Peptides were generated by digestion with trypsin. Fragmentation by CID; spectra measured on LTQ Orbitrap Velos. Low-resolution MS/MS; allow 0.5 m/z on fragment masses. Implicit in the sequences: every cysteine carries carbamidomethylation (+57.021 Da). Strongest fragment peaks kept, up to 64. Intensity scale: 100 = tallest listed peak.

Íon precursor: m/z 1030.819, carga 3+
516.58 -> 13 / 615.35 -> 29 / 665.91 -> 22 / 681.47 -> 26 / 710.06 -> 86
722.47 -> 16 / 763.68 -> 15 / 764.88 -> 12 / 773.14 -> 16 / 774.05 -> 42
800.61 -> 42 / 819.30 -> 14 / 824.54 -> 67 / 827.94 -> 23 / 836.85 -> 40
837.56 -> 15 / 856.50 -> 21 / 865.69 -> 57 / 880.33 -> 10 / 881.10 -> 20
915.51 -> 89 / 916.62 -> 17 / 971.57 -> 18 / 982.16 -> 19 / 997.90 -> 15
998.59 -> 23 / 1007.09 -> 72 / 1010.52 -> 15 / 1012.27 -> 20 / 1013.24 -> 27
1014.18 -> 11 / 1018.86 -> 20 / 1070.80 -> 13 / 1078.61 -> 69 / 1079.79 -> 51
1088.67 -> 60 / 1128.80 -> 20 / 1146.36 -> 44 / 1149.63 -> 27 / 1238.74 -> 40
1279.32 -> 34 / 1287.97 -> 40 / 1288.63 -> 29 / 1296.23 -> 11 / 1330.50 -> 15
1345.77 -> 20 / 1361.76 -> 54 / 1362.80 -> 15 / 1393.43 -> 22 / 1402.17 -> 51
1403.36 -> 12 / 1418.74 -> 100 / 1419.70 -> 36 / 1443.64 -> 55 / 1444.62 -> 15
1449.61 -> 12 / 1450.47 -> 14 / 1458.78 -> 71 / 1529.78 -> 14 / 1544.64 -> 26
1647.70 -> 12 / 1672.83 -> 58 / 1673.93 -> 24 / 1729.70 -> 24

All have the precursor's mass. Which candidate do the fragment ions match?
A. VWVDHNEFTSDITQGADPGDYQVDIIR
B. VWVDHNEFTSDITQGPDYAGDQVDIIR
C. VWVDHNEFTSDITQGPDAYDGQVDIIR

The answer is C.

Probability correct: 99%
What each peak is: 615.35 -> y5, 800.61 -> y7, 915.51 -> y8, 1078.61 -> y9, 1149.63 -> y10, 1361.76 -> y12, 681.47 -> y12^2, 1418.74 -> y13, 710.06 -> y13^2, 774.05 -> y14^2, 1647.70 -> y15, 824.54 -> y15^2, 881.10 -> y16^2, 982.16 -> y18^2, 1296.23 -> y23^2, 1330.50 -> b11, 665.91 -> b11^2, 1443.64 -> b12, 722.47 -> b12^2, 1544.64 -> b13, 773.14 -> b13^2, 1672.83 -> b14, 836.85 -> b14^2, 1729.70 -> b15, 865.69 -> b15^2, 971.57 -> b17^2, 1007.09 -> b18^2, 1088.67 -> b19^2, 1146.36 -> b20^2, 1238.74 -> b22^2, 1287.97 -> b23^2, 1345.77 -> b24^2, 1402.17 -> b25^2, 1458.78 -> b26^2, 1529.78 -> y14-17, 1010.52 -> b8-17, 827.94 -> b14-18^2, 856.50 -> b15-18^2, 1279.32 -> b23-18^2, 997.90 -> y26^3 or b18-18^2, 916.62 -> y8 M+1, 1079.79 -> y9 M+1, 1362.80 -> y12 M+1, 1419.70 -> y13 M+1, 1444.62 -> b12 M+1, 1673.93 -> b14 M+1